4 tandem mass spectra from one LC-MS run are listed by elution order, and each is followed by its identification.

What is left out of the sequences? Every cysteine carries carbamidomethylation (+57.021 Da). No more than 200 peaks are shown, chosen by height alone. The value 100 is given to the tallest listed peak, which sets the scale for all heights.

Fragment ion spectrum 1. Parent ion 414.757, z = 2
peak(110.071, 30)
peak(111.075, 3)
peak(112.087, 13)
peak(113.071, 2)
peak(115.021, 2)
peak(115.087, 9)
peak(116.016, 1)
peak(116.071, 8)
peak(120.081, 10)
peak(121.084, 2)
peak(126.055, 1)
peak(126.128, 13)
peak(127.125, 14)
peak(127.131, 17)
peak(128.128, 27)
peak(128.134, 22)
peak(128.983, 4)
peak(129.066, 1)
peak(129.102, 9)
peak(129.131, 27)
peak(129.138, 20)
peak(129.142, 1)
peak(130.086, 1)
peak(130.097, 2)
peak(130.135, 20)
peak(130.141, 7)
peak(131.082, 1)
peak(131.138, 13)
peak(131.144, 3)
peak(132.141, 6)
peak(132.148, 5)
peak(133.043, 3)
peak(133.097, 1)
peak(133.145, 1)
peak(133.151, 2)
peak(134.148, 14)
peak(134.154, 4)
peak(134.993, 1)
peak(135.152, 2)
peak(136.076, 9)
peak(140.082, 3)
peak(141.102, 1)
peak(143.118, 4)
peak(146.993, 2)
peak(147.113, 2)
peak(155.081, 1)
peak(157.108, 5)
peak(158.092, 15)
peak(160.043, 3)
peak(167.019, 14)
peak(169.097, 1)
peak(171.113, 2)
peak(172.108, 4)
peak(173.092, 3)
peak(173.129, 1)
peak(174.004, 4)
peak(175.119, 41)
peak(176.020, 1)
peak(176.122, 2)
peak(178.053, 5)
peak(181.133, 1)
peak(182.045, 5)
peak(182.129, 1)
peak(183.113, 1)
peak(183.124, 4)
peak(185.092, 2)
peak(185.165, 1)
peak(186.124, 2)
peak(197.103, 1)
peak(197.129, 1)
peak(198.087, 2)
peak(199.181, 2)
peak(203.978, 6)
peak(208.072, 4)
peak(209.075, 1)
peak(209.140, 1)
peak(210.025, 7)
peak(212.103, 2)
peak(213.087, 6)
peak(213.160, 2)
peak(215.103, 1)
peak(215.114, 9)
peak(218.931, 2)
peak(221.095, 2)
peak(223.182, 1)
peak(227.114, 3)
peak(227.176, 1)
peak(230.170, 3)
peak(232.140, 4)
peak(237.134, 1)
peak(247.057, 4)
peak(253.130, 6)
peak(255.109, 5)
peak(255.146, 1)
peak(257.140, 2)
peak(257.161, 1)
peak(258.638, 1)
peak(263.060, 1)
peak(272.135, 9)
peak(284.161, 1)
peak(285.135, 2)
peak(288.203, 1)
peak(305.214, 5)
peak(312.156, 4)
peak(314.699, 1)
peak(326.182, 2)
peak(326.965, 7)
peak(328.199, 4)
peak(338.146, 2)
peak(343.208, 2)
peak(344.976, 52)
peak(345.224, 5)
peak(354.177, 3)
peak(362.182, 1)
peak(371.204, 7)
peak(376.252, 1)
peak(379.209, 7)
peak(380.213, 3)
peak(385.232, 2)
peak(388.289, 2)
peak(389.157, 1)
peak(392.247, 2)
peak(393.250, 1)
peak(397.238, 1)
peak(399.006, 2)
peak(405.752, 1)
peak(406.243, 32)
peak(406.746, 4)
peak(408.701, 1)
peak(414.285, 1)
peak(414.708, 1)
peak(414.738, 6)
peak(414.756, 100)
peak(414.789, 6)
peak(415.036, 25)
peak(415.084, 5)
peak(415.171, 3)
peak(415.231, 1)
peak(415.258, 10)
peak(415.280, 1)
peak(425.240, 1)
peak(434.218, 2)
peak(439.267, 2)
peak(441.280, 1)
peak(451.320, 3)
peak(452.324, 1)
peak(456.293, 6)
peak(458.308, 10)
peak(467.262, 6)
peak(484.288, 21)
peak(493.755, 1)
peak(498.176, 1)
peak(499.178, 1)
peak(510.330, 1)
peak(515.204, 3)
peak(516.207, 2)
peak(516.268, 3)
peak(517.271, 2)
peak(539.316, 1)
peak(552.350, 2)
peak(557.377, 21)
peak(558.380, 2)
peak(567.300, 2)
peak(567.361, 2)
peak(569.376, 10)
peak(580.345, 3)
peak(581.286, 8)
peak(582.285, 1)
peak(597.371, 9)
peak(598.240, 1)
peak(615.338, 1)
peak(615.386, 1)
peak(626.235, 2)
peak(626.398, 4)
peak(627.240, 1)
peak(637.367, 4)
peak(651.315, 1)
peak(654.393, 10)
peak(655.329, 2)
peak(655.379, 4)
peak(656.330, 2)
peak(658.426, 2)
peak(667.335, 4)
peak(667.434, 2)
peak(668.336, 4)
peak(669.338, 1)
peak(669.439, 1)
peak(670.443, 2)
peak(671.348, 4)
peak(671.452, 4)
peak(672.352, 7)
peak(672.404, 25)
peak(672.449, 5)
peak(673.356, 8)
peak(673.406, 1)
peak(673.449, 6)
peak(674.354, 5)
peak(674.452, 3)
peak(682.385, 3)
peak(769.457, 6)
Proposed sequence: RDVLLGR
P(correct): 99%
Calculated monoisotopic mass: 827.4977 Da
Backbone bonds with an ion: 6 of 6
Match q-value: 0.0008
Labelled peaks: 175.119 y(1) +R, 232.140 y(2) +G, 345.224 y(3) +L, 458.308 y(4) +L, 557.377 y(5) +V, 672.404 y(6) +D, 272.135 b(2) +RD, 371.204 b(3) +V, 484.288 b(4) +L, 597.371 b(5) +L, 654.393 b(6) +G, 157.108 y(1)-18, 158.092 y(1)-17, 215.114 y(2)-17, 328.199 y(3)-17, 441.280 y(4)-17, 655.379 y(6)-17, 255.109 b(2)-17, 354.177 b(3)-17, 467.262 b(4)-17, 580.345 b(5)-17, 637.367 b(6)-17, 343.208 a(3), 456.293 a(4), 569.376 a(5), 626.398 a(6), 405.752 precursor-18^2+, 406.243 precursor-17^2+, 414.756 precursor^2+, 112.087 Imm-R-17, 176.122 y(1) isotope, 406.746 precursor-17^2+ isotope, 558.380 y(5) isotope, 673.406 y(6) isotope

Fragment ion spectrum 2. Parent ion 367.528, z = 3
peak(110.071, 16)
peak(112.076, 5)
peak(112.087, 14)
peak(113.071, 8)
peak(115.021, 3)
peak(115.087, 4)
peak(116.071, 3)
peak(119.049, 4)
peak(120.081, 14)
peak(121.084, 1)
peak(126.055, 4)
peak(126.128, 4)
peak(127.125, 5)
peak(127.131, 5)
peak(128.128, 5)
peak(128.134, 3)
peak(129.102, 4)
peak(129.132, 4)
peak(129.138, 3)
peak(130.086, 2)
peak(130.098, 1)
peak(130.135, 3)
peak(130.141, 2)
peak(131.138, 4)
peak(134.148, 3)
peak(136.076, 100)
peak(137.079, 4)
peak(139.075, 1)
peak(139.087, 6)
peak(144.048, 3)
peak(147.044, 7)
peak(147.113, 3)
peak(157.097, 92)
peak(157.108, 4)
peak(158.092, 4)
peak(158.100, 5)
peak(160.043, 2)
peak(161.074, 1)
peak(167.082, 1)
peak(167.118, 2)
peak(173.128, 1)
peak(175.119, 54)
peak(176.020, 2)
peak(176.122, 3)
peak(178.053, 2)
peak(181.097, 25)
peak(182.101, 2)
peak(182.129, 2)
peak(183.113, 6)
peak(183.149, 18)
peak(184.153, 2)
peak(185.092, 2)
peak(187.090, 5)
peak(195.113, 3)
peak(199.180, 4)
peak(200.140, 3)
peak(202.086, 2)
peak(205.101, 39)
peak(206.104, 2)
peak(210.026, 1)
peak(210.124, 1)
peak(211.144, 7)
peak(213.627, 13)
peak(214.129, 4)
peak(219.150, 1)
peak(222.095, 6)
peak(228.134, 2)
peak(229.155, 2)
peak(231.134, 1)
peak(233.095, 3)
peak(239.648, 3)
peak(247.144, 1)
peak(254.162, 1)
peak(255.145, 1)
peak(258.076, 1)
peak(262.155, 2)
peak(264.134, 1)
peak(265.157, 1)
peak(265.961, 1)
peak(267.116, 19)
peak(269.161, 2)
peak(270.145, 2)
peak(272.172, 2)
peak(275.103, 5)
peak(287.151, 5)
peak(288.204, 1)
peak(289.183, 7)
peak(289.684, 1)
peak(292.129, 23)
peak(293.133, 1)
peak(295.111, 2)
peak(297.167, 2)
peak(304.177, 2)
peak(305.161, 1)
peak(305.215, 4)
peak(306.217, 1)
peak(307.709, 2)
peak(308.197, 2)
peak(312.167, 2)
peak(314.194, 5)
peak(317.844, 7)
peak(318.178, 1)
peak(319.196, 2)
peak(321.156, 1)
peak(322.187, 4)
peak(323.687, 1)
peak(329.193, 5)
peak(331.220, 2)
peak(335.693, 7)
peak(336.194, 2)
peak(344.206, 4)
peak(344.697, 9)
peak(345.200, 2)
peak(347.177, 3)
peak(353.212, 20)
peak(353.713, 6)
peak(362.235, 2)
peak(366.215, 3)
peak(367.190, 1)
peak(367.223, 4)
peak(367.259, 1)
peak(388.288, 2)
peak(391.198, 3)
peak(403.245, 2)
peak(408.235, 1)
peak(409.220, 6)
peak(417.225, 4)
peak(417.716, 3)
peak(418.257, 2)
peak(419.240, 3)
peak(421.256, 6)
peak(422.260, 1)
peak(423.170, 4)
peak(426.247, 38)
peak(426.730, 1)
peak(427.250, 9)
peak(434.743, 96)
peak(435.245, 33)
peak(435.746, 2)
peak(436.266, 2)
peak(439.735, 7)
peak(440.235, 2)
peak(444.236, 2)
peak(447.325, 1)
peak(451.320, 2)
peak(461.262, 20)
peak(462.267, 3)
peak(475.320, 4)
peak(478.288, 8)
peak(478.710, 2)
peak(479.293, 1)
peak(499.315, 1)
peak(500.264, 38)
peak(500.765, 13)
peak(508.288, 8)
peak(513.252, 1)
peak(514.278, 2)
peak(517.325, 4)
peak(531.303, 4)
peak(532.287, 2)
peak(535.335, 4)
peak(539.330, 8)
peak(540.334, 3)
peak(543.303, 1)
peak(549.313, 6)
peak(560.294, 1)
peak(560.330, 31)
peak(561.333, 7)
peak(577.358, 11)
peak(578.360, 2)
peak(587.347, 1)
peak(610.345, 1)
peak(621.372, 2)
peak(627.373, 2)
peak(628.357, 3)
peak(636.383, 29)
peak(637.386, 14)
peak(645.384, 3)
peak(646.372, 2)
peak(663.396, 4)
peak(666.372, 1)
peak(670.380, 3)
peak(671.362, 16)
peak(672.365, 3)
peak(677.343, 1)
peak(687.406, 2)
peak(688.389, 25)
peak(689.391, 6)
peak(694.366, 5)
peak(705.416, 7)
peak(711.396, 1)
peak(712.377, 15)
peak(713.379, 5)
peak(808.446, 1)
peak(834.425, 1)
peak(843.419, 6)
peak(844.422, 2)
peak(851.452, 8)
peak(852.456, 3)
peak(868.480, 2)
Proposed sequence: TMYQVFRR
P(correct): 99%
Calculated monoisotopic mass: 1099.5597 Da
Backbone bonds with an ion: 7 of 7
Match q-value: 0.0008
Species: Mus musculus
Labelled peaks: 175.119 y(1) +R, 331.220 y(2) +R, 478.288 y(3) +F, 239.648 y(3)^2+, 577.358 y(4) +V, 289.183 y(4)^2+, 705.416 y(5) +Q, 353.212 y(5)^2+, 868.480 y(6) +Y, 434.743 y(6)^2+, 500.264 y(7)^2+ +M, 233.095 b(2) +TM, 157.108 y(1)-18, 158.092 y(1)-17, 314.194 y(2)-17, 461.262 y(3)-17, 231.134 y(3)-17^2+, 560.330 y(4)-17, 688.389 y(5)-17, 344.697 y(5)-17^2+, 851.452 y(6)-17, 205.101 a(2), 200.140 internal QV-28, 219.150 internal VF-28, 228.134 internal QV, 247.144 internal VF, 264.134 internal YQ-28, 267.116 internal MY-28, 292.129 internal YQ, 295.111 internal MY, 304.177 internal FR, 391.198 internal YQV, 403.245 internal VFR, 423.170 internal MYQ, 531.303 internal QVFR, 112.087 Imm-R-17, 120.081 Imm-F, 136.076 Imm-Y, 121.084 Imm-F isotope, 137.079 Imm-Y isotope, 176.122 y(1) isotope, 206.104 a(2) isotope, 289.684 y(4)^2+ isotope, 293.133 internal YQ isotope, 345.200 y(5)-17^2+ isotope, 353.713 y(5)^2+ isotope, 435.245 y(6)^2+ isotope, 435.746 y(6)^2+ 2nd isotope, 462.267 y(3)-17 isotope, 479.293 y(3) isotope, 500.765 y(7)^2+ isotope, 561.333 y(4)-17 isotope, 578.360 y(4) isotope, 689.391 y(5)-17 isotope, 852.456 y(6)-17 isotope

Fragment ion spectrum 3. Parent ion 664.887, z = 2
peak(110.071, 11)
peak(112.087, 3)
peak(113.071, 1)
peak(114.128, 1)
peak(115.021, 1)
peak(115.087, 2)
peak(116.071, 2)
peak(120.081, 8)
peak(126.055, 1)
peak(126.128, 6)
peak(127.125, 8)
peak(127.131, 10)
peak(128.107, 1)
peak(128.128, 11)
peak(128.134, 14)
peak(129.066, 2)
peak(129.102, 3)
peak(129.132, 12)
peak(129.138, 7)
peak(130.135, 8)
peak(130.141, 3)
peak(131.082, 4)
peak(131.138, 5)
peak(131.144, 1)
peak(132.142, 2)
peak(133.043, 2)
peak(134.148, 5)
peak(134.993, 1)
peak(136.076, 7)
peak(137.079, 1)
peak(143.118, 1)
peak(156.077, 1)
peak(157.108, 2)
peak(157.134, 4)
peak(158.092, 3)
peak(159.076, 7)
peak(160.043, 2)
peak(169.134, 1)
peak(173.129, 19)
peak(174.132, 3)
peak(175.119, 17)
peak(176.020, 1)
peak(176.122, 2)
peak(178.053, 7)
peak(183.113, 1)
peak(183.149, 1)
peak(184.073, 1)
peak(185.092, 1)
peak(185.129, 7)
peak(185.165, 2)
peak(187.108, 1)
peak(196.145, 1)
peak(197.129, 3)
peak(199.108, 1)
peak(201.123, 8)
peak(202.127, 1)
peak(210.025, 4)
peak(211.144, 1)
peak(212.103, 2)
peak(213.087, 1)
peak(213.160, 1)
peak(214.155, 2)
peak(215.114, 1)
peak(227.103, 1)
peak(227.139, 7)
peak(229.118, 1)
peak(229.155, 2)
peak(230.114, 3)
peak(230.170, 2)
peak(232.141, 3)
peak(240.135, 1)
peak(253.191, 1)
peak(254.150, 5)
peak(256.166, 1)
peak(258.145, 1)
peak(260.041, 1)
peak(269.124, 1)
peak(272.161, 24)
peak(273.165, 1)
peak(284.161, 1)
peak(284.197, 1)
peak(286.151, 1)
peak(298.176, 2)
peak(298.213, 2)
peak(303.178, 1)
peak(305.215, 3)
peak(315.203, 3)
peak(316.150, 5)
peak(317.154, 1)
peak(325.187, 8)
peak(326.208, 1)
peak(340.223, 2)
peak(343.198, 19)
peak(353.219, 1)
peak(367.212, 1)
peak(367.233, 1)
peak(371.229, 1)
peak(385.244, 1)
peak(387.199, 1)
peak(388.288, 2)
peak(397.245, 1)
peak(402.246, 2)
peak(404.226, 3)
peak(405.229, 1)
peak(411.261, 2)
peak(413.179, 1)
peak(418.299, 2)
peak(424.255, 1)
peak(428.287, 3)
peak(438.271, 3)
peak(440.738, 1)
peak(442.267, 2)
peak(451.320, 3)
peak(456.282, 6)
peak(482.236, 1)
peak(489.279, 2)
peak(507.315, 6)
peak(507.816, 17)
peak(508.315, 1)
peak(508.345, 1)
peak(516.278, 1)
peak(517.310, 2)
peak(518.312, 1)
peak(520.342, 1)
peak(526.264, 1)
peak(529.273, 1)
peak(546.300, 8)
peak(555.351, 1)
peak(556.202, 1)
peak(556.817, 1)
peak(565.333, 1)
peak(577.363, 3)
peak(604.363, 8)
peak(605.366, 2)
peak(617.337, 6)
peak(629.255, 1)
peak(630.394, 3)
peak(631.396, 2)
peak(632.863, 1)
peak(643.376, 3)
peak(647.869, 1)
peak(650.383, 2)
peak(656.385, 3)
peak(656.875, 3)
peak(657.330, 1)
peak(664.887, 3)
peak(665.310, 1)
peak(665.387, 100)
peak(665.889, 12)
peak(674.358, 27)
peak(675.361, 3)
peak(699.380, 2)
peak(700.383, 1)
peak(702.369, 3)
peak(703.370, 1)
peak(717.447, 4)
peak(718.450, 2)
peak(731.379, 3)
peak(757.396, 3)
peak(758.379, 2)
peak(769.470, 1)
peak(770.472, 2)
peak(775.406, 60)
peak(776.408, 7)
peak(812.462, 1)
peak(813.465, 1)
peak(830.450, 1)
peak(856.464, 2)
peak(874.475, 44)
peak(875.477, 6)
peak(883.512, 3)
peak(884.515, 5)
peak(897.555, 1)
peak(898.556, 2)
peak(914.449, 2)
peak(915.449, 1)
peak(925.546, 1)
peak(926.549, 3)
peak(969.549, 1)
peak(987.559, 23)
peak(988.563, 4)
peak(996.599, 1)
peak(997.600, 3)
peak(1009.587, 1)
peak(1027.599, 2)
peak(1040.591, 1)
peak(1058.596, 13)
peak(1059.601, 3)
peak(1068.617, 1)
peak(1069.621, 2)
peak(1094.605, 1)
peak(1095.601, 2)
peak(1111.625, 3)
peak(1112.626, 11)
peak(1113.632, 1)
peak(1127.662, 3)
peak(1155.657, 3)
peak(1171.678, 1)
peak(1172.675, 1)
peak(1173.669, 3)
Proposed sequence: SIDLNRLITQR
P(correct): 90%
Calculated monoisotopic mass: 1327.7572 Da
Backbone bonds with an ion: 7 of 10
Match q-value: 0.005
Labelled peaks: 175.119 y(1) +R, 303.178 y(2) +Q, 404.226 y(3) +T, 517.310 y(4) +I, 630.394 y(5) +L, 507.315 y(8)^2+ +LNR, 201.123 b(2) +SI, 316.150 b(3) +D, 699.380 b(6) +LNR, 812.462 b(7) +L, 925.546 b(8) +I, 157.108 y(1)-18, 158.092 y(1)-17, 286.151 y(2)-17, 387.199 y(3)-17, 769.470 y(6)-17, 883.512 y(7)-17, 996.599 y(8)-17, 1111.625 y(9)-17, 183.113 b(2)-18, 173.129 a(2), 897.555 a(8), 664.887 precursor^2+, 112.087 Imm-R-17, 174.132 a(2) isotope, 176.122 y(1) isotope, 202.127 b(2) isotope, 317.154 b(3) isotope, 405.229 y(3) isotope, 518.312 y(4) isotope, 631.396 y(5) isotope, 700.383 b(6) isotope

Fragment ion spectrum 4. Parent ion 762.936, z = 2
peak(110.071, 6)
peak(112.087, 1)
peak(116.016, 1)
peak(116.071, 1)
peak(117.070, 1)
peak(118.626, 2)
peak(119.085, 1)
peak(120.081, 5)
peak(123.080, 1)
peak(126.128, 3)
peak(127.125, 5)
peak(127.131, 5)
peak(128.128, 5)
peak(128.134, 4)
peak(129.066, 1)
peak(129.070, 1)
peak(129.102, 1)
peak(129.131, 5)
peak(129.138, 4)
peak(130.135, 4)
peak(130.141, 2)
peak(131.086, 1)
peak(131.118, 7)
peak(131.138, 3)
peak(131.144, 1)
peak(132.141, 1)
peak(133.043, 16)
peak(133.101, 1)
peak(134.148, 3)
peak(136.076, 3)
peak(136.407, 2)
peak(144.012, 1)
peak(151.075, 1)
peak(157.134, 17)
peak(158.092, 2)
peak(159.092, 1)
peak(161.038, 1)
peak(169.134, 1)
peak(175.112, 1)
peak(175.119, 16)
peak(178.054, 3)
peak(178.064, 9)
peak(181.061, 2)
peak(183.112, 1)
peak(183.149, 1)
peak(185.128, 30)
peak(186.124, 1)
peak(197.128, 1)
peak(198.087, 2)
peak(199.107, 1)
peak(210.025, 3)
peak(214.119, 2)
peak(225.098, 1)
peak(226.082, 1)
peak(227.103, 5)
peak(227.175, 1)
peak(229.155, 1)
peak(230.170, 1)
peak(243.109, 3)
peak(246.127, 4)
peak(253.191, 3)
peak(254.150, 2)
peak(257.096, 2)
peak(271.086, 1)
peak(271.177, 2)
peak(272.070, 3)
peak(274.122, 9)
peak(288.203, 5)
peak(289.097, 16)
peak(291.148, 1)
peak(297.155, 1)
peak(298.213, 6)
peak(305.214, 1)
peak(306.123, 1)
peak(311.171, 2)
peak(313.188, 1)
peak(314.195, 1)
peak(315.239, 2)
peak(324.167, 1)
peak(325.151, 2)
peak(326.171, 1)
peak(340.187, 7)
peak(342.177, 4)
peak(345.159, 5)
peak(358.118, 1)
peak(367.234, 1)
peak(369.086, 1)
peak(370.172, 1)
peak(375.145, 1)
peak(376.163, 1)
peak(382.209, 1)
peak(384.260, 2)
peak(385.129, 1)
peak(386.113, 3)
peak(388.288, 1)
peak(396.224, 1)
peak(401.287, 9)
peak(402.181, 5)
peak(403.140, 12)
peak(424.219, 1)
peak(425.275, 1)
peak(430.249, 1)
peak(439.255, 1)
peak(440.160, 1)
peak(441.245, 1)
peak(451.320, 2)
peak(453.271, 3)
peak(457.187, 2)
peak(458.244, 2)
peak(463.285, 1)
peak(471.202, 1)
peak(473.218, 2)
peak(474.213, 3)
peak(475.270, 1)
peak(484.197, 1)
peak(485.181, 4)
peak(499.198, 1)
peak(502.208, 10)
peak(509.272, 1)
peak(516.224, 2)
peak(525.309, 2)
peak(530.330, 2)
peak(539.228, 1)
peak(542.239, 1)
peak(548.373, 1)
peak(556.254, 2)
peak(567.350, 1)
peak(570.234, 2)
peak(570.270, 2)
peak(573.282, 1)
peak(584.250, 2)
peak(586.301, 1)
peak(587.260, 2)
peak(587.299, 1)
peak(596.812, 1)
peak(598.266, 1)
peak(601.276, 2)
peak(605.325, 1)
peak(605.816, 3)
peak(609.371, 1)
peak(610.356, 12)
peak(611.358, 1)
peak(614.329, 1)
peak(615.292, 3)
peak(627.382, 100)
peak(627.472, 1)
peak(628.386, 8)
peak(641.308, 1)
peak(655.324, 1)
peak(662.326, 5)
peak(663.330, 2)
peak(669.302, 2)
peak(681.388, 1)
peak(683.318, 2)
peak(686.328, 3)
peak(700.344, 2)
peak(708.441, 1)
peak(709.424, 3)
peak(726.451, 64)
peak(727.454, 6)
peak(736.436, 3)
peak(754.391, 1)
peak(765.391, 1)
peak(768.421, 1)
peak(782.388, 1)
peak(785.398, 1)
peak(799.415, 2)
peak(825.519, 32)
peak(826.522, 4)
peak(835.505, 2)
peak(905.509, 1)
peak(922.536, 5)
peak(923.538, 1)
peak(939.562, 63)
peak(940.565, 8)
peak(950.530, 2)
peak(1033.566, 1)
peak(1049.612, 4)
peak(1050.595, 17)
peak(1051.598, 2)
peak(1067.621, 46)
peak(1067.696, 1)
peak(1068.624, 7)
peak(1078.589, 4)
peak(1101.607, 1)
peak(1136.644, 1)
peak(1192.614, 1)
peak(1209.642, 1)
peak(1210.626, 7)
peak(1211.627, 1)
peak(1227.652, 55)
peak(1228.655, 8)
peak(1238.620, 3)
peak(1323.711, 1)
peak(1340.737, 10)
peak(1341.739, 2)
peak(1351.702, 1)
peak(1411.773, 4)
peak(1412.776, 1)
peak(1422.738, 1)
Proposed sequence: IAICQNVVPEILR
P(correct): 99%
Calculated monoisotopic mass: 1523.8494 Da
Backbone bonds with an ion: 12 of 12
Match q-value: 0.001
Species: Mus musculus
Labelled peaks: 175.119 y(1) +R, 288.203 y(2) +L, 401.287 y(3) +I, 530.330 y(4) +E, 627.382 y(5) +P, 726.451 y(6) +V, 825.519 y(7) +V, 939.562 y(8) +N, 1067.621 y(9) +Q, 1227.652 y(10) +C, 614.329 y(10)^2+, 1340.737 y(11) +I, 1411.773 y(12) +A, 185.128 b(2) +IA, 298.213 b(3) +I, 458.244 b(4) +C, 586.301 b(5) +Q, 700.344 b(6) +N, 799.415 b(7) +V, 158.092 y(1)-17, 271.177 y(2)-17, 384.260 y(3)-17, 609.371 y(5)-18, 610.356 y(5)-17, 708.441 y(6)-18, 709.424 y(6)-17, 922.536 y(8)-17, 1049.612 y(9)-18, 1050.595 y(9)-17, 525.309 y(9)-18^2+, 1209.642 y(10)-18, 1210.626 y(10)-17, 605.325 y(10)-18^2+, 605.816 y(10)-17^2+, 1323.711 y(11)-17, 683.318 b(6)-17, 782.388 b(7)-17, 157.134 a(2), 430.249 a(4), 169.134 internal VP-28, 186.124 internal NV-28, 197.128 internal VP, 199.107 internal PE-28, 214.119 internal NV, 227.103 internal PE, 227.175 internal IL, 243.109 internal QN, 246.127 internal IC-28, 274.122 internal IC, 289.097 internal CQ, 313.188 internal NVV, 326.171 internal VPE, 340.187 internal PEI, 342.177 internal QNV, 345.159 internal AIC, 402.181 internal ICQ, 403.140 internal CQN, 439.255 internal VPEI, 441.245 internal QNVV, 453.271 internal PEIL, 473.218 internal AICQ, 502.208 internal CQNV, 516.224 internal ICQN, 112.087 Imm-R-17, 133.043 Imm-C(cam), 611.358 y(5)-17 isotope, 628.386 y(5) isotope, 727.454 y(6) isotope, 826.522 y(7) isotope, 923.538 y(8)-17 isotope, 940.565 y(8) isotope, 1051.598 y(9)-17 isotope, 1068.624 y(9) isotope, 1211.627 y(10)-17 isotope, 1228.655 y(10) isotope, 1341.739 y(11) isotope, 1412.776 y(12) isotope

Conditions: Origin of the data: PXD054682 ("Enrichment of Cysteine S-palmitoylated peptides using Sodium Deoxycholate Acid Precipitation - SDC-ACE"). Species listed for the study: Acyrthosiphon pisum and Mus musculus. The study introduces SDC-ACE, an enrichment method for S-palmitoylated peptides based on their co-precipitation with sodium deoxycholate under acidic conditions. It is applied to mouse brain, to six mouse tissues compared by TMTpro labelling, and to brains of diabetic db/db mice versus wild type. Sample details: material: tissue membrane protein fraction (pooled TMT mix of six tissues); tmt channels: kidney, heart, brain, liver, brown adipose tissue, white adipose tissue (2 replicates each), tissue mixture; extract: SDC-ACE enriched de-palmitoylated peptides; method: TMTpro labelling, high pH RP fractionation, Orbitrap Exploris 480, HCD; fraction: high pH fraction 02. Digestion of the proteins employed trypsin. Precursor fragmentation: HCD.